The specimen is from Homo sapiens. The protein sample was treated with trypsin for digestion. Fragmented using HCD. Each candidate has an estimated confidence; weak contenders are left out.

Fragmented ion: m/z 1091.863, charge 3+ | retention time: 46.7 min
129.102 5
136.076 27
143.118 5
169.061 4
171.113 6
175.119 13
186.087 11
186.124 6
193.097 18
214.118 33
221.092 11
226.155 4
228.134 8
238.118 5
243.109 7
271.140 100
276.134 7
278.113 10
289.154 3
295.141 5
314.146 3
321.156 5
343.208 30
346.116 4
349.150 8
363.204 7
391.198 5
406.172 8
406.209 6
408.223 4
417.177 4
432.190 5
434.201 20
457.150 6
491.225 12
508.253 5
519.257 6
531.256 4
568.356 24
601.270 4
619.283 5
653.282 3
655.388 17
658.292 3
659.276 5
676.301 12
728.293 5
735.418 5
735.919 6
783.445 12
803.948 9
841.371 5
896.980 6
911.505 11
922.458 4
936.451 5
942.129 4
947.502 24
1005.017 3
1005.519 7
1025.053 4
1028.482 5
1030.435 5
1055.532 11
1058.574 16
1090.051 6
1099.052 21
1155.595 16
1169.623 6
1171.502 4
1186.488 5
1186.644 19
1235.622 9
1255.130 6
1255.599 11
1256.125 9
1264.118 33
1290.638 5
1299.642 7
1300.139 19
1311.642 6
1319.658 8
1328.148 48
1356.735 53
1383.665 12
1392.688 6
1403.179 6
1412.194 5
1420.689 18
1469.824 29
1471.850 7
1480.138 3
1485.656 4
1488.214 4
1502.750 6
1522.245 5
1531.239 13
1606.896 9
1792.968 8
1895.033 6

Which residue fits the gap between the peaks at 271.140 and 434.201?
The difference is 163.061, which corresponds to tyrosine (Y), residue mass 163.063.

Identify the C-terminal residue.
R, that is, arginine.

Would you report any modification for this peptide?
Reportable modification: yes; carbamylation on the N-terminus and carbamidomethylation on C10.

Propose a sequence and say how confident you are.
[+43.0058]-GIGYGQGAGC[+57.0215]LSTDTGEHLGLQFQQSPKPAR - 99%

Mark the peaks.
b3 (271.140), y12 (1356.735), y25 2+ (1328.148), y23 2+ (1264.118), b2 (214.118), y3 (343.208), y13 (1469.824), Y immonium (136.076), y5 (568.356), y17 2+ (947.502), y20 2+ (1099.052), b4 (434.201), y24 2+ isotope (1300.139), y10 (1186.644), internal GY-CO (193.097), y27 2+ (1420.689), y6 (655.388), y21 2+ (1155.595), y9 (1058.574), y1 (175.119), y7 (783.445), y26-NH3 2+ (1383.665), b7 (676.301), b5 (491.225), y8 (911.505), internal GY (221.092), y19 2+ (1055.532), y23-NH3 2+ (1255.599), internal GQ (186.087), internal GYG (278.113), y14 2+ (803.948), y14 (1606.896), y22 2+ (1235.622), internal YGQ (349.150), internal GYGQ (406.172), internal GQG (243.109), internal QF (276.134), y24 2+ (1299.642), y18 2+ isotope (1005.519), a2 (186.124), y13 2+ isotope (735.919), y20-H2O 2+ (1090.051), y16 2+ (896.980), y23-H2O 2+ (1255.130), internal IG (171.113), a4 (406.209), b6 (619.283), internal IG-CO (143.118), internal IGYG (391.198), b7-NH3 (659.276), y13 2+ (735.418), y24-H2O 2+ (1290.638), b6-H2O (601.270), internal PK (226.155), internal GAGC[+57.0215] (346.116), b7-H2O (658.292), y18 2+ (1005.017), internal GQGA (314.146)

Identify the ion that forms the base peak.
Ion b3 is the peak at m/z 271.140: the first 3 residues (GIG), charge 1+.